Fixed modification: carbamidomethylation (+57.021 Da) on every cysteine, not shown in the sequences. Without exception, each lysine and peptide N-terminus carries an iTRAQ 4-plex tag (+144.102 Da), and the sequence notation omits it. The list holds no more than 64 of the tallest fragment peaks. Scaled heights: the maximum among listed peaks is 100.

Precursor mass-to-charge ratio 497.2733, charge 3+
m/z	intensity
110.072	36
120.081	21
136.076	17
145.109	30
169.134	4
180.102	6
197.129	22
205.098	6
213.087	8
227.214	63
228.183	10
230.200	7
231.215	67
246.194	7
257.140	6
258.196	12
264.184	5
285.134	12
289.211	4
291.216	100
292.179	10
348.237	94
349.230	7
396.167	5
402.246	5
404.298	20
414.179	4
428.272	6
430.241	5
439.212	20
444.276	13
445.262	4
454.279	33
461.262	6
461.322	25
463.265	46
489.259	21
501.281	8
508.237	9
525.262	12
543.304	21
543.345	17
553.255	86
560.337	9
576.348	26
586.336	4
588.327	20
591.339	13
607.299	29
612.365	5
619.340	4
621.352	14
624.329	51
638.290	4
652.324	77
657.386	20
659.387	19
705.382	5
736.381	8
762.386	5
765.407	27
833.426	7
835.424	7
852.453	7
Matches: {"LWVNPDCGLK": "99%"}
Modifications: only the fixed ones
Molecular formula: C62[13C]6H108N16[15N]2O17S
Calculated mass: 1488.8003 Da
Precursor error: -1.5 ppm
Share of listed intensity explained: 22%
Cleavages seen: 9 of 9
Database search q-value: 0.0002
Species: Neisseria gonorrhoeae
Observed mass: 1488.798 Da
Residues the ladder does not order: none
Annotated peaks: intact tag = 145.109, a1 = 230.200, b1 = 258.196, y1 = 291.216, y2 = 404.298, b2 = 444.276, y3 = 461.322, b3 = 543.345, y4 = 621.352, b4 = 657.386, y5 = 736.381, y6 = 833.426, b6-NH3 = 852.453
Looks chimeric with: FM[Oxidation]NVLM[Oxidation]IDGK (3+, m/z 496.60): y2 = 348.237, b2 = 439.212, y3 = 463.265, b3 = 553.255, y4 = 576.348, b4 = 652.324, b5 = 765.407

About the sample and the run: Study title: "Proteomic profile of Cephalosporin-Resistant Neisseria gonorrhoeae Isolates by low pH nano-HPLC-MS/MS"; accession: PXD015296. This one is from Neisseria gonorrhoeae. Conditions of this sample: material: cells; medium: GC agar; time: 20 h growth; extract: whole-cell lysate, tryptic peptides; itraq channels: reference strain ATCC 49226 (114) and three cephalosporin-resistant clinical isolates (115, 116, 117). The digest was prepared with trypsin. Mass spectrometer used: Q Exactive.